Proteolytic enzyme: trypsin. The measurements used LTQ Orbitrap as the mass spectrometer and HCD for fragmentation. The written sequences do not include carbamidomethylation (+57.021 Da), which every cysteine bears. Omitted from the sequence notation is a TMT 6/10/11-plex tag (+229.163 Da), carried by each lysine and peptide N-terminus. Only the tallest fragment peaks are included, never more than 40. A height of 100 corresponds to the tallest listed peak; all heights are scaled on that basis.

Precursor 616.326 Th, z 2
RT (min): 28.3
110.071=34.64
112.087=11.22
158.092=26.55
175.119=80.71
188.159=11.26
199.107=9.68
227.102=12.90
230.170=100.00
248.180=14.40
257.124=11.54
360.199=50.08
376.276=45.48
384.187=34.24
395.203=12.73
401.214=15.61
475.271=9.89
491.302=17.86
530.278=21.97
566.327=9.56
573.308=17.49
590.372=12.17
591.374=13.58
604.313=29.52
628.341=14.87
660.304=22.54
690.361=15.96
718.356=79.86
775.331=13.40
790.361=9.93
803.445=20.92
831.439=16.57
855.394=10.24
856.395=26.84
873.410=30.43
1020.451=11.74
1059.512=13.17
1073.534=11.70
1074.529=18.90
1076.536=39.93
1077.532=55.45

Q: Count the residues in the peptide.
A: Peptide length = 9 residues.

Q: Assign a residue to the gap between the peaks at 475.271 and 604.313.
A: Difference 129.042, in line with glutamate (E) (residue mass 129.043).

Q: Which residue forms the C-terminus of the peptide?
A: Arginine (R)

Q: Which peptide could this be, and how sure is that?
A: GTSENLPER (near certain)

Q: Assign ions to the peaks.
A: 175.119 y1, 401.214 y3, 628.341 y5, 475.271 b3, 604.313 b4, 718.356 b5, 831.439 b6, 158.092 y1-NH3, 384.187 y3-NH3, 690.361 a5, 803.445 a6, 112.087 R-NH3 immonium, 230.170 tag ion
Probable co-eluting peptide: LDDANDAGGR, charge 2, m/z 616.81; its peaks: 360.199 y4, 573.308 b3, 660.304 y7, 775.331 y8, 873.410 b6